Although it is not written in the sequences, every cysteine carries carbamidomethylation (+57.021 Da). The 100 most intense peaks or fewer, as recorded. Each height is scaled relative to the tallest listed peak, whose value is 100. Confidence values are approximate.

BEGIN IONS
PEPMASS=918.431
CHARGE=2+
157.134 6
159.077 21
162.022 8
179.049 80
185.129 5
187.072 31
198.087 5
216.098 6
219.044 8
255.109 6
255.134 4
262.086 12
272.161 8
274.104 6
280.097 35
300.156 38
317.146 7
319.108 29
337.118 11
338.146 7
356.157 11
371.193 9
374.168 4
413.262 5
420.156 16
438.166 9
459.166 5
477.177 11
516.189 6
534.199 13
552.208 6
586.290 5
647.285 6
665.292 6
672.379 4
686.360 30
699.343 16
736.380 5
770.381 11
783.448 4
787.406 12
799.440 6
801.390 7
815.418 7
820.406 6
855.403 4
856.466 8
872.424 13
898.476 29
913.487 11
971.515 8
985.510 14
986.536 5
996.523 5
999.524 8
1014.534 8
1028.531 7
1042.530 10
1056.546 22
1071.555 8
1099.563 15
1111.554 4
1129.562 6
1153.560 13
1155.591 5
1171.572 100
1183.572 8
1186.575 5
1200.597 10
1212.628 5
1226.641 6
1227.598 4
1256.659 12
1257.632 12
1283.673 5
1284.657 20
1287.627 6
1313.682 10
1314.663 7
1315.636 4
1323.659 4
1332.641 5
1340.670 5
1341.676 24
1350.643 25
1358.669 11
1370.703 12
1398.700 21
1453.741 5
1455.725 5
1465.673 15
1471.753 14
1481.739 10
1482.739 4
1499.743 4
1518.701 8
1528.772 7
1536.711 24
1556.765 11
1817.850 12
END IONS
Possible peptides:
#1 DAIADGRAKTGDLGGTGTC (prob. 99%)
Mods: only the fixed ones; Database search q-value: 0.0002; Organism: Caenorhabditis elegans
Annotated peaks:
| m/z | ion |
|---|---|
| 157.13 | internal-AI-28 |
| 159.08 | a2 |
| 179.05 | y1 |
| 185.13 | internal-AI |
| 187.07 | b2 |
| 198.09 | internal-GGT-18 |
| 216.10 | internal-GGT |
| 262.09 | y2-18 |
| 272.16 | a3 |
| 274.10 | internal-TGD |
| 280.10 | y2 |
| 300.16 | b3 |
| 317.15 | internal-GTGT |
| 319.11 | y3-18 |
| 337.12 | y3 |
| 371.19 | b4 |
| 413.26 | internal-GRAK |
| 420.16 | y4-18 |
| 438.17 | y4 |
| 477.18 | y5-18 |
| 534.20 | y6-18 |
| 552.21 | y6 |
| 586.29 | b12^2 |
| 647.29 | y7-18 |
| 665.29 | y7 |
| 699.34 | b7 |
| 770.38 | b8 |
| 820.41 | b18-18^2 |
| 898.48 | b9 |
| 999.52 | b10 |
| 1056.55 | b11 |
| 1153.56 | b12-18 |
| 1171.57 | b12 |
| 1256.66 | a13 |
| 1284.66 | b13 |
| 1313.68 | a14 |
| 1323.66 | b14-18 |
| 1332.64 | y14-18 |
| 1341.68 | b14 |
| 1350.64 | y14 |
| 1370.70 | a15 |
| 1398.70 | b15 |
| 1465.67 | y15 |
| 1471.75 | a16 |
| 1481.74 | b16-18 |
| 1482.74 | b16-18 isotope |
| 1499.74 | b16 |
| 1518.70 | y16-18 |
| 1528.77 | a17 |
| 1536.71 | y16 |
| 1556.77 | b17 |

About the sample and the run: The biological source of the sample is Caenorhabditis elegans. Experimental condition: strain: syp-4::ha(ie29); gfp::cosa-1(meIs8); genotype: HA-tagged SYP-4, GFP-tagged COSA-1; material: meiotic nuclei from germline; time: young adult (48 hours after L1); medium: peptone-enriched nematode growth medium with E. coli OP50; treatment: bait: anti-HA antibody (SYP-4::HA); extract: anti-HA immunoprecipitation, in-gel digestion. The protease here was chymotrypsin.